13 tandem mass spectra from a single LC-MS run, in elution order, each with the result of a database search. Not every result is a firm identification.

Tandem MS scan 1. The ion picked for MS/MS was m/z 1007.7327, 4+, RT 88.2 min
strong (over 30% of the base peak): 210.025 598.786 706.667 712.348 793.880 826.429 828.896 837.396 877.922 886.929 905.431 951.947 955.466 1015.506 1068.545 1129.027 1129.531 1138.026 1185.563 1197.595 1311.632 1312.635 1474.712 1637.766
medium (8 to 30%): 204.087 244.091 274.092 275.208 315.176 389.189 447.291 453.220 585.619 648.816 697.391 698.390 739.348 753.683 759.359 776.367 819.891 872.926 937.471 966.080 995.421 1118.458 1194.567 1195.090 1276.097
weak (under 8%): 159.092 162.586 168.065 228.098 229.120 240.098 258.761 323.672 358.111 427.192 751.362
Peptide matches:
1) ASRPFSMQPHGVQYSVEQSGTLYYNELEESYTAKK via the M+3 peak (near certain)
Annotation: 275.208 [y(2)]; 447.291 [y(4)]; 697.391 [y(6)]; 826.429 [y(7)]; 955.466 [y(8)]; 1068.545 [y(9)]; 1197.595 [y(10)]; 1311.632 [y(11)]; 1474.712 [y(12)]; 1637.766 [y(13)]; 315.176 [b(3)]; 323.672 [b(6)^2+]; 389.189 [b(7)^2+]; 905.431 [b(8)]; 453.220 [b(8)^2+]; 598.786 [b(11)^2+]; 712.348 [b(13)^2+]; 793.880 [b(14)^2+]; 837.396 [b(15)^2+]; 886.929 [b(16)^2+]; 1138.026 [b(21)^2+]; 1194.567 [b(22)^2+]; 1276.097 [b(23)^2+]; 937.471 [y(8)-H2O]; 759.359 [b(7)-H2O]; 828.896 [b(15)-NH3^2+]; 877.922 [b(16)-H2O^2+]; 1129.027 [b(21)-H2O^2+]; 1129.531 [b(21)-NH3^2+]; 1185.563 [b(22)-H2O^2+]; 229.120 [VE internal]; 244.091 [NE internal]; 698.390 [y(6) M+1]; 1312.635 [y(11) M+1]

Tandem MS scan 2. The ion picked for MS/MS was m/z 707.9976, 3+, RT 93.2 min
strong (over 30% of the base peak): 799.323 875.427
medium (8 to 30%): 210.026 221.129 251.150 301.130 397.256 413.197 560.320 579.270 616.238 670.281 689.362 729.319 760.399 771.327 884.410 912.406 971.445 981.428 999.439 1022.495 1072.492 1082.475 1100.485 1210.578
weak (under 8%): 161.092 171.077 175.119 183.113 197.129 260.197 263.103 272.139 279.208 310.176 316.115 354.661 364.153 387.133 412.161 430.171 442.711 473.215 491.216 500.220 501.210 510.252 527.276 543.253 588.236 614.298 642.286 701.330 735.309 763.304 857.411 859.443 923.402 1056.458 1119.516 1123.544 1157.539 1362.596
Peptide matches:
1) C(+39.99)LRPC(+57.02)EISTFDAEYHLK (likely)
Annotation: 260.197 [y(2)]; 397.256 [y(3)]; 560.320 [y(4)]; 689.362 [y(5)]; 760.399 [y(6)]; 875.427 [y(7)]; 1022.495 [y(8)]; 1123.544 [y(9)]; 1210.578 [y(10)]; 413.197 [b(3)]; 510.252 [b(4)]; 670.281 [b(5)]; 799.323 [b(6)]; 912.406 [b(7)]; 999.439 [b(8)]; 500.220 [b(8)^2+]; 1100.485 [b(9)]; 857.411 [y(7)-H2O]; 981.428 [b(8)-H2O]; 491.216 [b(8)-H2O^2+]; 1082.475 [b(9)-H2O]; 642.286 [a(5)]; 771.327 [a(6)]; 884.410 [a(7)]; 971.445 [a(8)]; 1072.492 [a(9)]; 251.150 [HL internal]; 263.103 [FD internal]; 301.130 [YH internal]; 316.115 [DAE internal]; 364.153 [TFD internal]; 387.133 [PC(+57.02)E internal]; 412.161 [EYH-H2O internal]; 430.171 [EYH internal]; 501.210 [AEYH internal]; 527.276 [LRPC(+57.02) internal]; 543.253 [EYHL internal]

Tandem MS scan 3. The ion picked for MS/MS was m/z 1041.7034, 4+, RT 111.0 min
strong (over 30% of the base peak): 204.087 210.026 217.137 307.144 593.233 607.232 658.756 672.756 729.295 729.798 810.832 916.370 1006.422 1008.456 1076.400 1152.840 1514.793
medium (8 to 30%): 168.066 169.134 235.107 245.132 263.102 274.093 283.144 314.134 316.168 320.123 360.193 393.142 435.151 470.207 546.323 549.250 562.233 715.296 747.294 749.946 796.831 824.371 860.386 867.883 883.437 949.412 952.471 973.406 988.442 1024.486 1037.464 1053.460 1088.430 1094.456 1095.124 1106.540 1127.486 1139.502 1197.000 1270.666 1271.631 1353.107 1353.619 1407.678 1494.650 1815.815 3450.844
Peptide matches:
1) RNPWSC(+57.02)DC(+57.02)HMLYLYDYVAEHGHMVEDLSNVYC(+57.02)K via the M+2 peak (very likely)
Annotation: 307.144 [y(2)]; 470.207 [y(3)]; 883.437 [y(7)]; 1127.486 [y(9)]; 1494.650 [y(12)]; 1353.107 [y(22)^2+]; 916.370 [b(7)]; 1076.400 [b(8)]; 607.232 [b(9)^2+]; 672.756 [b(10)^2+]; 729.295 [b(11)^2+]; 810.832 [b(12)^2+]; 1006.422 [b(15)^2+]; 729.798 [b(11)^2+ M+1]; 1353.619 [y(22)^2+ M+1]

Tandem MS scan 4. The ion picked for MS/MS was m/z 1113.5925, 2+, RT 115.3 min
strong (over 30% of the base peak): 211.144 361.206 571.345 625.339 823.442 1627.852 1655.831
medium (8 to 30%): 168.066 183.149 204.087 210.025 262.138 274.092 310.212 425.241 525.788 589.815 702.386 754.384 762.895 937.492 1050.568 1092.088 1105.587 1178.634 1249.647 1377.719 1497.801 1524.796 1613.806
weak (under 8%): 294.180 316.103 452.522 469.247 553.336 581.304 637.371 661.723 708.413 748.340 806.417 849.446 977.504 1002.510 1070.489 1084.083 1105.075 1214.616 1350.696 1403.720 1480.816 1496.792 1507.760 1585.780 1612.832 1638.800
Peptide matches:
1) (+43.01)-QVRPIADNLQAQFMPLVDK (toss-up)
Annotation: 262.138 [y(2)]; 361.206 [y(3)]; 571.345 [y(5)]; 702.386 [y(6)]; 849.446 [y(7)]; 977.504 [y(8)]; 1403.720 [y(12)]; 637.371 [b(5)]; 708.413 [b(6)]; 823.442 [b(7)]; 937.492 [b(8)]; 1050.568 [b(9)]; 525.788 [b(9)^2+]; 1178.634 [b(10)]; 589.815 [b(10)^2+]; 1249.647 [b(11)]; 625.339 [b(11)^2+]; 1377.719 [b(12)]; 1524.796 [b(13)]; 762.895 [b(13)^2+]; 1655.831 [b(14)]; 553.336 [y(5)-H2O]; 806.417 [b(7)-NH3]; 581.304 [b(10)-NH3^2+]; 1507.760 [b(13)-NH3]; 754.384 [b(13)-NH3^2+]; 1638.800 [b(14)-NH3]; 1496.792 [a(13)]; 1105.075 [p-NH3^2+]; 183.149 [PI-CO internal]; 211.144 [PI internal]; 310.212 [PLV internal]; 425.241 [PLVD internal]

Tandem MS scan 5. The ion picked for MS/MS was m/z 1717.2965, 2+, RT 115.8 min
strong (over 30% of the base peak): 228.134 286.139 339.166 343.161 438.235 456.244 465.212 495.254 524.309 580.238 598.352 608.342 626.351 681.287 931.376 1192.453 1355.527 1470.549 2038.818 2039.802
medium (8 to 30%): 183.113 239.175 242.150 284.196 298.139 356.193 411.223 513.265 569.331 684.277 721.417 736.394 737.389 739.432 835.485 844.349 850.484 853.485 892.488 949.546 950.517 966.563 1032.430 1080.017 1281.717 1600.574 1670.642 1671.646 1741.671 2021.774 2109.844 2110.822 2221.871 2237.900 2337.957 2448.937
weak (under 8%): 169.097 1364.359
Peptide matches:
1) GLIGDGLIQVQVQAPAEAAEDYC(+57.02)TSYTDC(+57.02)SAK via the M+3 peak (very likely)
Annotation: 465.212 [y(4)]; 580.238 [y(5)]; 681.287 [y(6)]; 844.349 [y(7)]; 931.376 [y(8)]; 1032.430 [y(9)]; 1192.453 [y(10)]; 1355.527 [y(11)]; 1470.549 [y(12)]; 1670.642 [y(14)]; 1741.671 [y(15)]; 2038.818 [y(18)]; 2109.844 [y(19)]; 2237.900 [y(20)]; 284.196 [b(3)]; 456.244 [b(5)]; 513.265 [b(6)]; 626.351 [b(7)]; 739.432 [b(8)]; 966.563 [b(10)]; 2021.774 [y(18)-NH3]; 438.235 [b(5)-H2O]; 495.254 [b(6)-H2O]; 608.342 [b(7)-H2O]; 721.417 [b(8)-H2O]; 949.546 [b(10)-NH3]; 598.352 [a(7)]; 169.097 [AP internal]; 228.134 [QV internal]; 242.150 [IQ internal]; 286.139 [IGD internal]; 298.139 [PAE internal]; 343.161 [IGDG internal]; 356.193 [QVQ internal]; 1671.646 [y(14) M+1]

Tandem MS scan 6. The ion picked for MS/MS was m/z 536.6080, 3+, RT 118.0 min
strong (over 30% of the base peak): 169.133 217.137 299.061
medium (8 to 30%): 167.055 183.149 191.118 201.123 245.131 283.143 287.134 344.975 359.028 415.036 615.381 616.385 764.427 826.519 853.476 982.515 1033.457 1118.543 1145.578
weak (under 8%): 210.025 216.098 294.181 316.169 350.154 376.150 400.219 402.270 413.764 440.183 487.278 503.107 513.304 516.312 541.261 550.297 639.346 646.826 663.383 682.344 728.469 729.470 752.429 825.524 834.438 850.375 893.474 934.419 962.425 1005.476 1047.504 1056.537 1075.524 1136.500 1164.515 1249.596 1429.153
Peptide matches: no confident match

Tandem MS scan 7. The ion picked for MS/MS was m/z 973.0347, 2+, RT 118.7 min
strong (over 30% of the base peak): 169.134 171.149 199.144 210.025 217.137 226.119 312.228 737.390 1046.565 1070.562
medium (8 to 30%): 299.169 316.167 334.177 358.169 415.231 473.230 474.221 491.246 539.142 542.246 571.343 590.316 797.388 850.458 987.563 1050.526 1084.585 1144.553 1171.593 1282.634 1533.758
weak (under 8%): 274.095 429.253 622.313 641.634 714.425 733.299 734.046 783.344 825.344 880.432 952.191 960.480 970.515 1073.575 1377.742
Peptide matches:
1) VVLVSFQTGYIFVQTDK via the M+1 peak (near certain)
Annotation: 491.246 [y(4)]; 590.316 [y(5)]; 737.390 [y(6)]; 850.458 [y(7)]; 1070.562 [y(9)]; 1171.593 [y(10)]; 1533.758 [y(13)]; 199.144 [b(2)]; 312.228 [b(3)]; 473.230 [y(4)-H2O]; 474.221 [y(4)-NH3]; 1282.634 [y(11)-NH3]; 171.149 [a(2)]; 316.167 [VSF-H2O internal]; 334.177 [VSF internal]

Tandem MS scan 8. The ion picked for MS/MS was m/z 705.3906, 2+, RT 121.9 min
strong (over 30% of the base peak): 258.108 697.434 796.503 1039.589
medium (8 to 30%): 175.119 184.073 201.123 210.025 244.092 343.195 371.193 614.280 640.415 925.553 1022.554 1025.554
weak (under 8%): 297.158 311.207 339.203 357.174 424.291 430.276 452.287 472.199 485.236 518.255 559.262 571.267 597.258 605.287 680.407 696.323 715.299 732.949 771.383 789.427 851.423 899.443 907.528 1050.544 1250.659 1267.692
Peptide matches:
1) (+43.01)-VDINEVGPLALAR (very likely)
Annotation: 175.119 [y(1)]; 430.276 [y(4)]; 640.415 [y(6)]; 697.434 [y(7)]; 796.503 [y(8)]; 925.553 [y(9)]; 1039.589 [y(10)]; 1267.692 [y(12)]; 258.108 [b(2)]; 371.193 [b(3)]; 485.236 [b(4)]; 614.280 [b(5)]; 680.407 [y(7)-NH3]; 907.528 [y(9)-H2O]; 1022.554 [y(10)-NH3]; 597.258 [b(5)-NH3]; 696.323 [b(6)-NH3]; 343.195 [a(3)]; 244.092 [NE internal]; 339.203 [GPLA internal]; 357.174 [INE internal]

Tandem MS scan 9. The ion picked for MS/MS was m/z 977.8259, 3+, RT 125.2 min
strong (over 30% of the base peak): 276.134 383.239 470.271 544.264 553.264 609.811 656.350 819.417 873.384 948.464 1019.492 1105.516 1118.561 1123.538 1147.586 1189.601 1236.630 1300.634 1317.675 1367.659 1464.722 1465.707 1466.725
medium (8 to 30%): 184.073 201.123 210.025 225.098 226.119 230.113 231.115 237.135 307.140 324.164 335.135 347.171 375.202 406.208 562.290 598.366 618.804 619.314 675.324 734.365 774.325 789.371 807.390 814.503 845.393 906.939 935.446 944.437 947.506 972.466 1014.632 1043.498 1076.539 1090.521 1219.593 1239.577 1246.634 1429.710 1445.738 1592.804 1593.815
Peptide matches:
1) KVGGGYGSTQSTIMVFQAVAEYWSHVK via the M+1 peak (near certain)
Annotation: 383.239 [y(3)]; 470.271 [y(4)]; 656.350 [y(5)]; 819.417 [y(6)]; 948.464 [y(7)]; 1019.492 [y(8)]; 1118.561 [y(9)]; 1189.601 [y(10)]; 1317.675 [y(11)]; 1464.722 [y(12)]; 562.290 [b(6)]; 619.314 [b(7)]; 807.390 [b(9)]; 935.446 [b(10)]; 1123.538 [b(12)]; 1236.630 [b(13)]; 618.804 [b(13)^2+]; 1367.659 [b(14)]; 1466.725 [b(15)]; 906.939 [b(18)^2+]; 1300.634 [y(11)-NH3]; 1147.586 [y(20)-H2O^2+]; 1105.516 [b(12)-H2O]; 553.264 [b(12)-H2O^2+]; 1219.593 [b(13)-NH3]; 609.811 [b(13)-H2O^2+]; 675.324 [b(14)-H2O^2+]; 225.098 [SH internal]; 230.113 [TQ internal]; 231.115 [MV internal]; 237.135 [HV internal]; 276.134 [FQ internal]; 324.164 [SHV internal]; 335.135 [GGGY internal]; 347.171 [FQA internal]; 375.202 [VFQ internal]

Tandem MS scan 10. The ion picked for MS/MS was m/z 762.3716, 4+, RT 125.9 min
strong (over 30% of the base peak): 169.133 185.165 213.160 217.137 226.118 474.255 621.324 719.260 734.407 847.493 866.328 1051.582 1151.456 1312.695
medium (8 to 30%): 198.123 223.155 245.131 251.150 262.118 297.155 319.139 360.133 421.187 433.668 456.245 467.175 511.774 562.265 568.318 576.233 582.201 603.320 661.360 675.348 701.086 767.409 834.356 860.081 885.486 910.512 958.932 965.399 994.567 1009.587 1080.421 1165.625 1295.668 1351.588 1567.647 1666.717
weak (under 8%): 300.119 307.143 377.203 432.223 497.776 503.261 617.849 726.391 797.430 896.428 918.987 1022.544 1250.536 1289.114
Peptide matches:
1) IMPQASFLQLHIVSETVADVFHDC(+57.02)C(+57.02)K via the M+1 peak (very likely)
Annotation: 307.143 [y(2)]; 467.175 [y(3)]; 582.201 [y(4)]; 719.260 [y(5)]; 360.133 [y(5)^2+]; 866.328 [y(6)]; 433.668 [y(6)^2+]; 965.399 [y(7)]; 1080.421 [y(8)]; 1151.456 [y(9)]; 576.233 [y(9)^2+]; 1250.536 [y(10)]; 1351.588 [y(11)]; 1567.647 [y(13)]; 1666.717 [y(14)]; 958.932 [y(16)^2+]; 701.086 [y(24)^4+]; 245.131 [b(2)]; 217.137 [a(2)]; 297.155 [PQA internal]

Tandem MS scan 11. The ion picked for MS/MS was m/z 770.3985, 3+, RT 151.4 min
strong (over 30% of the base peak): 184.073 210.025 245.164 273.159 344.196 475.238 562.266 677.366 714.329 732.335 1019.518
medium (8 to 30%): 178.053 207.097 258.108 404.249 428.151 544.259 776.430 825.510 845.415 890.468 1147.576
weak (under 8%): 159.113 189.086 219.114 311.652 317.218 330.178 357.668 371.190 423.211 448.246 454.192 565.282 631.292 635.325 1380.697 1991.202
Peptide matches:
1) (+26.02)-VFAMSSTLISVQENVLC(+57.02)SAVK (very likely)
Annotation: 317.218 [y(3)]; 159.113 [y(3)^2+]; 404.249 [y(4)]; 677.366 [y(6)]; 776.430 [y(7)]; 890.468 [y(8)]; 1019.518 [y(9)]; 1147.576 [y(10)]; 273.159 [b(2)]; 344.196 [b(3)]; 475.238 [b(4)]; 562.266 [b(5)]; 330.178 [y(6)-H2O^2+]; 565.282 [y(10)-H2O^2+]; 544.259 [b(5)-H2O]; 631.292 [b(6)-H2O]; 732.335 [b(7)-H2O]; 845.415 [b(8)-H2O]; 245.164 [a(2)]; 189.086 [ST internal]; 219.114 [FA internal]; 258.108 [QE internal]

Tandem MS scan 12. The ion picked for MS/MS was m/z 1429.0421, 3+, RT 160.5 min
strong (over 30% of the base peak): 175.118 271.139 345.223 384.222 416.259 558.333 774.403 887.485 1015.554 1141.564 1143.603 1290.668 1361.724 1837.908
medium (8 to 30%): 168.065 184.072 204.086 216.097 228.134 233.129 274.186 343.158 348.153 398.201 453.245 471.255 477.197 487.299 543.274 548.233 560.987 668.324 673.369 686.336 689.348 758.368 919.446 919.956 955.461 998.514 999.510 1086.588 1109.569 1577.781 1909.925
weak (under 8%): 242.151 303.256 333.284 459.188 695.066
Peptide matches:
1) (+43.01)-VQLSQSLDNLQQYAQTTSQSLAPYSEAFGAQLTDAAAAVR (very likely)
Annotation: 175.118 [y(1)]; 274.186 [y(2)]; 345.223 [y(3)]; 416.259 [y(4)]; 487.299 [y(5)]; 558.333 [y(6)]; 673.369 [y(7)]; 774.403 [y(8)]; 887.485 [y(9)]; 1015.554 [y(10)]; 1086.588 [y(11)]; 1143.603 [y(12)]; 1290.668 [y(13)]; 1361.724 [y(14)]; 1577.781 [y(16)]; 1837.908 [y(18)]; 919.446 [y(18)^2+]; 271.139 [b(2)]; 384.222 [b(3)]; 471.255 [b(4)]; 686.336 [b(6)]; 1141.564 [b(10)]; 998.514 [y(10)-NH3]; 453.245 [b(4)-H2O]; 668.324 [b(6)-H2O]; 216.097 [SQ internal]; 228.134 [NL internal]; 242.151 [QL internal]; 343.158 [LDN internal]; 348.153 [PYS internal]; 477.197 [PYSE internal]; 548.233 [PYSEA internal]; 919.956 [y(18)^2+ M+1]; 999.510 [y(10)-NH3 M+1]

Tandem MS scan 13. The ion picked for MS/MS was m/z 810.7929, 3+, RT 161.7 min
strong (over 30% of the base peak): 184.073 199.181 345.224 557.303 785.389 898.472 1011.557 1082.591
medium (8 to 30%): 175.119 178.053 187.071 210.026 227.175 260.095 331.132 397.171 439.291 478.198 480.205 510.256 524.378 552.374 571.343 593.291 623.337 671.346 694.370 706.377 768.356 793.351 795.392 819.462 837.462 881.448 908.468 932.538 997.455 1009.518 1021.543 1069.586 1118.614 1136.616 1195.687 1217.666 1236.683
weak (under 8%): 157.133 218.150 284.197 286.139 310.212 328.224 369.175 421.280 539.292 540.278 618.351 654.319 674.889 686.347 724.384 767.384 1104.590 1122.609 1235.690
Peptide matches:
1) LLTIN(-17.03)GEILGEVLAILNNPDGLR (likely)
Annotation: 175.119 [y(1)]; 345.224 [y(3)]; 557.303 [y(5)]; 671.346 [y(6)]; 785.389 [y(7)]; 898.472 [y(8)]; 1011.557 [y(9)]; 1082.591 [y(10)]; 1195.687 [y(11)]; 227.175 [b(2)]; 328.224 [b(3)]; 724.384 [b(7)]; 837.462 [b(8)]; 1136.616 [b(11)]; 1235.690 [b(12)]; 539.292 [y(5)-H2O]; 540.278 [y(5)-NH3]; 654.319 [y(6)-NH3]; 767.384 [y(7)-H2O]; 768.356 [y(7)-NH3]; 881.448 [y(8)-NH3]; 310.212 [b(3)-H2O]; 706.377 [b(7)-H2O]; 819.462 [b(8)-H2O]; 932.538 [b(9)-H2O]; 1118.614 [b(11)-H2O]; 1217.666 [b(12)-H2O]; 199.181 [a(2)]; 187.071 [GE internal]; 284.197 [ILG internal]; 286.139 [GEV internal]; 369.175 [TIN(-17.03)G internal]; 397.171 [IN(-17.03)GE internal]; 1236.683 [b(12) M+1]

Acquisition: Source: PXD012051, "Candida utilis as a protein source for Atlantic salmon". Material from Salmo salar was analysed. Atlantic salmon were fed a fishmeal control diet or diets with soybean meal and/or Candida utilis yeast to study distal intestine responses and plasma proteome changes. Plasma from four fish per diet (fishmeal, soybean meal, soybean meal plus 200 g/kg C. utilis, fishmeal plus 200 g/kg C. utilis) was sampled after 30 days of feeding and analysed by label-free proteomics. Plasma diluted to 40 µg protein, in-solution trypsin digestion, ZipTip C18 cleanup; nanoLC on 50 cm Acclaim PepMap C18 coupled to Q Exactive, DDA top-10 HCD, label-free MS1 quantification with MaxQuant. Sample conditions: material: blood plasma. Proteolysis: trypsin. Instrument: Q Exactive.